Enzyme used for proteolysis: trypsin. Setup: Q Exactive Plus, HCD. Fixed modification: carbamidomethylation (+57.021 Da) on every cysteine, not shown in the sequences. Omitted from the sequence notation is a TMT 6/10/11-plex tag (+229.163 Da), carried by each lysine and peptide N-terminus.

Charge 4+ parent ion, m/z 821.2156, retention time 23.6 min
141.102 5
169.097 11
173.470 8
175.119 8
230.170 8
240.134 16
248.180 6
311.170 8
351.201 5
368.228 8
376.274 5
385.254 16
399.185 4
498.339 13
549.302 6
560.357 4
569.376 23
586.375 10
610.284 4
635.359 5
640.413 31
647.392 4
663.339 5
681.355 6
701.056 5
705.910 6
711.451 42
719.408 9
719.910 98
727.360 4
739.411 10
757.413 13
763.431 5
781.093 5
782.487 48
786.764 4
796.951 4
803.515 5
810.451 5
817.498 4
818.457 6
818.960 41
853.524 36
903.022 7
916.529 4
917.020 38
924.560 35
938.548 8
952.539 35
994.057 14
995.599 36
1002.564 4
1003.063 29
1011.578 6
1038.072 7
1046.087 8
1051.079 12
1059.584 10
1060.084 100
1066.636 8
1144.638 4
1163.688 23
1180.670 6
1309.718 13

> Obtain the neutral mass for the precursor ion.
Result 3280.833 Da; calc: (m/z − 1.00728) × 4.

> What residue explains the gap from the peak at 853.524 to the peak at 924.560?
The gap is 71.036, which matches alanine (A), residue mass 71.037.

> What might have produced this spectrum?
TSATTTTTSKPTPVATNPAAAAAAAALPIR (prob. 99%)

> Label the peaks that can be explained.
[(141.10, "int. PA-CO"), (169.10, "int. PA"), (175.12, "y1"), (230.17, "tag ion"), (240.13, "int. PAA"), (311.17, "int. PAAA"), (368.23, "y3-NH3"), (385.25, "y3"), (498.34, "y4"), (569.38, "y5"), (640.41, "y6"), (647.39, "int. TTSK"), (711.45, "y7"), (719.91, "b10 2+"), (782.49, "y8"), (810.45, "b12-NH3 2+"), (818.96, "b12 2+"), (853.52, "y9"), (917.02, "b14 2+"), (924.56, "y10"), (952.54, "b15 2+"), (994.06, "b16-H2O 2+"), (995.60, "y11"), (1003.06, "b16 2+"), (1051.08, "b17-H2O 2+"), (1060.08, "b17 2+"), (1066.64, "y12"), (1163.69, "y13")]

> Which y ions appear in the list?
y1, y3, y4, y5, y6, y7, y8, y9, y10, y11, y12 and y13.